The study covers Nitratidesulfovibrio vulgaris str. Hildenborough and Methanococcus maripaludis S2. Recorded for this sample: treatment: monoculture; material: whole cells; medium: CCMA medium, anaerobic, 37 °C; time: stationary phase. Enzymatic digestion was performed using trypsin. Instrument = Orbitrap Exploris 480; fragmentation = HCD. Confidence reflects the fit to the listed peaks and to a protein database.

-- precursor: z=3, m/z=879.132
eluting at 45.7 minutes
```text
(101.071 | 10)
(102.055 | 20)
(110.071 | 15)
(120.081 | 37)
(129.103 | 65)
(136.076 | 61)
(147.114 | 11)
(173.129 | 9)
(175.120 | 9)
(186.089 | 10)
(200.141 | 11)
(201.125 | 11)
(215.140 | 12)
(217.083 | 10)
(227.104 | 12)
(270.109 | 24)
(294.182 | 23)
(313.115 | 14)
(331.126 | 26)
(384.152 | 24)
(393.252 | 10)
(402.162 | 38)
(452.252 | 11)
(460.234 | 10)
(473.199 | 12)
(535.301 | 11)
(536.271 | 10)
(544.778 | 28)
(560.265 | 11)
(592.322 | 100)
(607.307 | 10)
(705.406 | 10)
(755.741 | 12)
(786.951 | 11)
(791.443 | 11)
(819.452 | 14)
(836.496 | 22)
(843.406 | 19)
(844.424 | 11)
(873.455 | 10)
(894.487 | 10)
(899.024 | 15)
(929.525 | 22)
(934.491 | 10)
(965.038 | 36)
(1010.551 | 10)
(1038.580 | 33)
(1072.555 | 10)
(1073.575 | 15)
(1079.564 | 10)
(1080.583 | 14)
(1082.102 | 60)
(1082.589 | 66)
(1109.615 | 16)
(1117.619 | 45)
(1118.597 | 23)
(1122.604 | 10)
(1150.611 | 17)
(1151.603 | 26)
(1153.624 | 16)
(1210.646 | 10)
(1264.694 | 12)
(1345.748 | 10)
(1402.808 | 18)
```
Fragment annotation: 147.114 = y1 +K, 294.182 = y2 +F, 393.252 = y3 +V, 1345.748 = y12, 1402.808 = y13 +G, 786.951 = y15(2+) +GI, 836.496 = y16(2+) +V, 929.525 = y18(2+) +AD, 965.038 = y19(2+) +A, 1038.580 = y20(2+) +F, 1082.102 = y21(2+) +S, 1117.619 = y22(2+) +A, 217.083 = b2 +DT, 331.126 = b3 +N, 402.162 = b4 +A, 473.199 = b5 +A, 129.103 = y1-H2O, 1073.575 = y21-NH3(2+), 313.115 = b3-H2O, 384.152 = b4-H2O, 873.455 = prec-NH3(3+), 102.055 = imm. E, 120.081 = imm. F
Interpretation: DTNAASFAADVGIGPTKIDEVVAVFK (secure)
Formula: C118H187N29O39
Intensity explained: 44%
Backbone bonds with an ion: 14 of 25
From protein: Adenylosuccinate synthetase (purA, Q6LXC0)
Location: 197-222
Species: Methanococcus maripaludis
Measured neutral mass: 2634.374 Da